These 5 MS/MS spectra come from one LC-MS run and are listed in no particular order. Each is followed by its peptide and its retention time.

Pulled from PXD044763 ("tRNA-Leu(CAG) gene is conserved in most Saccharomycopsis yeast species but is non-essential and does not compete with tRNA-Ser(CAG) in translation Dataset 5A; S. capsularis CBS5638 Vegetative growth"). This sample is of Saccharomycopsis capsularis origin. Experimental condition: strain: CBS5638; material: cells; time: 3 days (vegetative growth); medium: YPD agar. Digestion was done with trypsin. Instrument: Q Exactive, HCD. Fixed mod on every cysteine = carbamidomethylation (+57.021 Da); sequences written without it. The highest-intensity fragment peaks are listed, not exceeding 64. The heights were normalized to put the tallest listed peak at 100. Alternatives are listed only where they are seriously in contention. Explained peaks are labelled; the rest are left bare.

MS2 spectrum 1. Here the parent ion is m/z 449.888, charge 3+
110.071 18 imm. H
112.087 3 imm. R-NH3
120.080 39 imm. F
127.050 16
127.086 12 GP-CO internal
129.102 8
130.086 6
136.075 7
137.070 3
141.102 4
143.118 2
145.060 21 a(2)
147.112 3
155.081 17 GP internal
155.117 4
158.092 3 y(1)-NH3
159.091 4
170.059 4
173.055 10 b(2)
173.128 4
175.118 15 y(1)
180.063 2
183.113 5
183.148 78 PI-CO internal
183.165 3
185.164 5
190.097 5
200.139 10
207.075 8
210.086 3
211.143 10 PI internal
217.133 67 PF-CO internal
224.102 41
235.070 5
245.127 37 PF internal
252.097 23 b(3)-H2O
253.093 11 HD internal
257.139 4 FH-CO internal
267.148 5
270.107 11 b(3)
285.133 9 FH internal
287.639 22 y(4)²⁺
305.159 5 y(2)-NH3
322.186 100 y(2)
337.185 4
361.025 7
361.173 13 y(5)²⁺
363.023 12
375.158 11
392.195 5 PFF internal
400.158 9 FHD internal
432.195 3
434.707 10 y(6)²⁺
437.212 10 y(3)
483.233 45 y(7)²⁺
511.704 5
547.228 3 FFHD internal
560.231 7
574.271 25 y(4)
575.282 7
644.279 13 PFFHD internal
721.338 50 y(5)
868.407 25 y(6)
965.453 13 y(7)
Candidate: DGPIPFFHDFR (0.99)
Elution time: 122.0 minutes

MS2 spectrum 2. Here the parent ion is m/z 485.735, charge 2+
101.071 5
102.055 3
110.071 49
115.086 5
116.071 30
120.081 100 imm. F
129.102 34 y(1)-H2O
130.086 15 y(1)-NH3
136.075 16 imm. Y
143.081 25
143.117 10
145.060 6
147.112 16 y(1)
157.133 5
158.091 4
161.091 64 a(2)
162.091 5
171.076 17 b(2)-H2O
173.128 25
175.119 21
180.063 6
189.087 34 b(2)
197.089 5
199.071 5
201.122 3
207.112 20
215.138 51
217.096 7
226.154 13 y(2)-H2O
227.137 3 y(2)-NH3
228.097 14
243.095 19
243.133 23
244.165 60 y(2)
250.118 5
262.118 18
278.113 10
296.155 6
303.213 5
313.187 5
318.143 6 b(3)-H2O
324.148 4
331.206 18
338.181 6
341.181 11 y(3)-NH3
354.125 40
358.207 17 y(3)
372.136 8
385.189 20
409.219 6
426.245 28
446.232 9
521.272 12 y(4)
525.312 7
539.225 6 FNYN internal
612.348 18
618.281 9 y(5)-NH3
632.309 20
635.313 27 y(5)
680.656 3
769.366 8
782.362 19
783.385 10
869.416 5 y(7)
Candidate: TSFNYNPK (0.99)
Elution time: 33.4 minutes

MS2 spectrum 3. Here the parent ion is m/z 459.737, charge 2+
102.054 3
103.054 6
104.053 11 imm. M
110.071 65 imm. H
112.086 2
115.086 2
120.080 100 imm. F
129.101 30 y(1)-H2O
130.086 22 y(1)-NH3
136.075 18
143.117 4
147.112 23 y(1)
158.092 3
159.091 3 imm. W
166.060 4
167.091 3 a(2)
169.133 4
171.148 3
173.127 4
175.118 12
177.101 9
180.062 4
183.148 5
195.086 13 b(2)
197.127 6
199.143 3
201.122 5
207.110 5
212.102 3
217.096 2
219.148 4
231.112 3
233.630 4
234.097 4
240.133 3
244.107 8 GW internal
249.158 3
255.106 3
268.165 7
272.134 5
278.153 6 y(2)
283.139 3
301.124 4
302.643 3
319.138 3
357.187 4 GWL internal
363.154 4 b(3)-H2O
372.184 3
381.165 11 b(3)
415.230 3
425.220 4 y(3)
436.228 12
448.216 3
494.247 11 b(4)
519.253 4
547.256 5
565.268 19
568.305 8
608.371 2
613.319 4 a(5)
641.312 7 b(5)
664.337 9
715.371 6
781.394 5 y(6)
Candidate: HGWLFMK (0.98)
Elution time: 75.4 minutes

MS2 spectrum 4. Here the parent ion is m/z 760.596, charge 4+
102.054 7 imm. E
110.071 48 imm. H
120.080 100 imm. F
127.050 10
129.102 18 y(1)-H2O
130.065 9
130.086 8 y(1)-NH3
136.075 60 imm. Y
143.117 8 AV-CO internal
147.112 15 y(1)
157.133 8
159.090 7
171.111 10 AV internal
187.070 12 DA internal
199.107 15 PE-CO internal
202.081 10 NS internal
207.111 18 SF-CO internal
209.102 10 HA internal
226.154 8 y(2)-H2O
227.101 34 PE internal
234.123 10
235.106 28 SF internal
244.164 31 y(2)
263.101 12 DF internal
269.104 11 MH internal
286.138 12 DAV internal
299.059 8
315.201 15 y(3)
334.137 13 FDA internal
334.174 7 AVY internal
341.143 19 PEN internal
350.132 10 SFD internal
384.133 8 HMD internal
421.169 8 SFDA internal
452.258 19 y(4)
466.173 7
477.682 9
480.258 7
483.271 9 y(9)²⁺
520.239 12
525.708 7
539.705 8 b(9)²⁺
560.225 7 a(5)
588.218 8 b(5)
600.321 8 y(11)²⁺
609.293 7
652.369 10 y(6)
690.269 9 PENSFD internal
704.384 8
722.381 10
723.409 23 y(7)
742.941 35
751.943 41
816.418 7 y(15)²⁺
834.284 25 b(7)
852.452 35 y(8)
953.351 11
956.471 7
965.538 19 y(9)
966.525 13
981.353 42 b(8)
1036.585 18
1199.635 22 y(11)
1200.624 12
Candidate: GDFMHMDFPENSFDAVYAIEATVHAPK (0.99)
Elution time: 164.3 minutes

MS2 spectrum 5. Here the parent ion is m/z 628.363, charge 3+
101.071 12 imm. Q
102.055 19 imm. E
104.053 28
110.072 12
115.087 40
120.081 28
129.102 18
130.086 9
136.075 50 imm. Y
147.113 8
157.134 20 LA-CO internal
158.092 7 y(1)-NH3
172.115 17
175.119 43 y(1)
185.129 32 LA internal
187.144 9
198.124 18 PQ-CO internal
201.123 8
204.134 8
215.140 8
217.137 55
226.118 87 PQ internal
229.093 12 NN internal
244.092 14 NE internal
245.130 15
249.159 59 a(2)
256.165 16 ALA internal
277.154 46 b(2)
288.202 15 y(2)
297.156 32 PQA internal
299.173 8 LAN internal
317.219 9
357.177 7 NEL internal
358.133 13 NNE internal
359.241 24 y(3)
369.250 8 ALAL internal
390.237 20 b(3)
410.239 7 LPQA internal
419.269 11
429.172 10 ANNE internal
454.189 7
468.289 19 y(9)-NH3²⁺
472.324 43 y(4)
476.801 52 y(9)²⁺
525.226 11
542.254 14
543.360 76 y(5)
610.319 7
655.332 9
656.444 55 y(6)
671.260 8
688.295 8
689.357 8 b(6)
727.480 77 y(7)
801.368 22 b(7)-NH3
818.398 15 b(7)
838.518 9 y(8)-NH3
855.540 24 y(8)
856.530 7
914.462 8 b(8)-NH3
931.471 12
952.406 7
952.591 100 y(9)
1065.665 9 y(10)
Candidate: IYLANNELPQALALAIR (0.99)
Elution time: 145.4 minutes